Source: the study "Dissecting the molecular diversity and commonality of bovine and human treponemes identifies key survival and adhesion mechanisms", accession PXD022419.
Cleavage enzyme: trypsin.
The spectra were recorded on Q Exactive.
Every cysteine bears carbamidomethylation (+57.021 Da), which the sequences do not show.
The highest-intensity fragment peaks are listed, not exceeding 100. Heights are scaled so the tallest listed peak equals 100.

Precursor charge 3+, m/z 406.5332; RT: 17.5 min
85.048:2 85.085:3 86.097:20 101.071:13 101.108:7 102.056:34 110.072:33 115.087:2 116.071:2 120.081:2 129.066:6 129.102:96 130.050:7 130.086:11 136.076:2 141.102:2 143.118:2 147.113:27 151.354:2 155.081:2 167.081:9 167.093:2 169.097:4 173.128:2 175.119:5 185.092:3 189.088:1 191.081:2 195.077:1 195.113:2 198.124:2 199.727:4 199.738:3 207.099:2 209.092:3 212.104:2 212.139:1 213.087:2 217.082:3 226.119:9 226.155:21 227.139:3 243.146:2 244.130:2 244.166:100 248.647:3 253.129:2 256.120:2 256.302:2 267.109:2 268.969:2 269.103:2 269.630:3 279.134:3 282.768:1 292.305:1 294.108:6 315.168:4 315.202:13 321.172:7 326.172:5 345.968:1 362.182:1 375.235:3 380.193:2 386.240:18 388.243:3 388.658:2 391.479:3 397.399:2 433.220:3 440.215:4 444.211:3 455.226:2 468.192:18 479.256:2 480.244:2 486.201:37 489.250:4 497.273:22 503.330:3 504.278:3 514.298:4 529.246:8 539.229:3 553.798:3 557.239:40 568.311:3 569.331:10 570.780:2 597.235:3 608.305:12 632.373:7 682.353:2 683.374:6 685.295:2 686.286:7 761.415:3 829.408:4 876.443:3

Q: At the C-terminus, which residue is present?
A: K, that is, lysine.

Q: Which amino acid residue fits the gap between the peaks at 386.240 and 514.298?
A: The gap amounts to 128.058; the matching residue is glutamine (Q) at residue mass 128.059.

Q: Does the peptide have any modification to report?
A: No, there is none to report.

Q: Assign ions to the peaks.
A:
- 147.113: y(1)
- 244.166: y(2)
- 315.202: y(3)
- 386.240: y(4)
- 514.298: y(5)
- 829.408: y(8)
- 479.256: y(9)^2
- 129.102: y(1)-18
- 130.086: y(1)-17
- 226.155: y(2)-18
- 227.139: y(2)-17
- 497.273: y(5)-17
- 486.201: b(4)-18
- 557.239: b(5)-18
- 686.286: b(6)-18
- 102.056: a(1)
- 141.102: internal AP-28
- 169.097: internal AP
- 244.130: internal KD
- 315.168: internal KDA
- 444.211: internal KDAE
- 101.071: imm. Q
- 101.108: imm. K

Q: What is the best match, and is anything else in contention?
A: EMKDAEQAAPK
Certainty: confident
Another precursor seems to contribute: KNPDIPK (2+, m/z 406.24): b(2) 243.146, b(4) 455.226, b(5) 568.311, y(5) 569.331, y(6) 683.374